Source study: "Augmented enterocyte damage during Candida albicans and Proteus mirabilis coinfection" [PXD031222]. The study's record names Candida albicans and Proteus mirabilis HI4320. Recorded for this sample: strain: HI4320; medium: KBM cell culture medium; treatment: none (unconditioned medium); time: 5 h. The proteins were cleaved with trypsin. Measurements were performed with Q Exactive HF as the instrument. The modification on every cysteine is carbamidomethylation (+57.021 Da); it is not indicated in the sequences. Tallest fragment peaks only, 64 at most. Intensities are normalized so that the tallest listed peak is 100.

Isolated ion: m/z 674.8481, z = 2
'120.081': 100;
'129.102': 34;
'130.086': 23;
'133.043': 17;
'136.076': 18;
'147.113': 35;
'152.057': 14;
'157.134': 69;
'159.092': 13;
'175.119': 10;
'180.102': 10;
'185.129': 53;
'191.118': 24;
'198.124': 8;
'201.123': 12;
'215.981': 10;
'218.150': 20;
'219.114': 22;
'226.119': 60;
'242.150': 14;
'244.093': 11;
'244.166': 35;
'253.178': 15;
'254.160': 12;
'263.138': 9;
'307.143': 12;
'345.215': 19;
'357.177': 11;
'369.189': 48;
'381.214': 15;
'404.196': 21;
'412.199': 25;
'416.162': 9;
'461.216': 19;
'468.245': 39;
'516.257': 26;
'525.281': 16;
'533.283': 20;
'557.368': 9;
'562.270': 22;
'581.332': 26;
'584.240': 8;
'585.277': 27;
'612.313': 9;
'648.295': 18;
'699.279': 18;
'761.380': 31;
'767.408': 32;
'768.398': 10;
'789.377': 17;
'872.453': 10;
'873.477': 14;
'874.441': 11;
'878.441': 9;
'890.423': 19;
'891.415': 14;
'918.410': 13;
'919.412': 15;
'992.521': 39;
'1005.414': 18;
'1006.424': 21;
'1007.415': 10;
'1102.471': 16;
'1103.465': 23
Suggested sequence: IAGDPQWLSYAK
Estimated confidence: 99%
Mods: none
Formula: C63H93N15O18
Calculated mass: 1347.6823 Da
Precursor mass error: -0.5 ppm
Matched intensity: 38%
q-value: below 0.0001
Neutral mass: 1347.682 Da
Residues the ladder does not order: I1-A2, P5-Q6
Annotation: [(129.102, "y1-H2O"), (130.086, "y1-NH3"), (136.076, "imm Y"), (147.113, "y1"), (157.134, "a2"), (159.092, "imm W"), (185.129, "b2"), (201.123, "y2-NH3"), (218.150, "y2"), (242.150, "b3"), (244.093, "internal AGD"), (357.177, "b4"), (381.214, "y3"), (412.199, "internal PQW"), (468.245, "y4"), (525.281, "internal PQWL"), (581.332, "y5"), (612.313, "internal PQWLS"), (767.408, "y6"), (878.441, "y7-NH3"), (992.521, "y8")]